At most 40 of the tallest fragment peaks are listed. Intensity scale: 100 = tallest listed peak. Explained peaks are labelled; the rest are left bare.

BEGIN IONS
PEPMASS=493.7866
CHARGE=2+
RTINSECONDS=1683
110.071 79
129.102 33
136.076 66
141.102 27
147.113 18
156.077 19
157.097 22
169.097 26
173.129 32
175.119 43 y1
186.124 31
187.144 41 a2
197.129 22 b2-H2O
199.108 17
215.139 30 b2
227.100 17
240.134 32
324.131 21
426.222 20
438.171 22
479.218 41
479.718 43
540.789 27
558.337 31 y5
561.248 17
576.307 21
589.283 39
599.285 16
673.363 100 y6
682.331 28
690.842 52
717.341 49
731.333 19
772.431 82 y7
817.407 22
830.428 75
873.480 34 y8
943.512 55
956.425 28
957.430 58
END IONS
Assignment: ITVN[+0.9840]AALQR (99%)
Modifications: deamidation on N4
Formula: C42H75N13O14
Calculated mass: 985.5556 Da
Matched intensity: 26%
Bond coverage: 5 of 8
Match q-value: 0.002
Protein match: Integrin alpha-11 (Itga11, P61622)
Residues: 1103-1111
Organism: Mus musculus
Observed mass: 985.559 Da
Residues whose order the peaks leave open: A5-Q8

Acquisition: Species: Mus musculus. Sample conditions: material: primary myoblasts; genotype: floxed control (Tnf flox); time: 2 days differentiation; extract: cytoplasmic protein fraction. The sample was digested using trypsin. Fragmentation was carried out by HCD, with Orbitrap Exploris 480 as the instrument.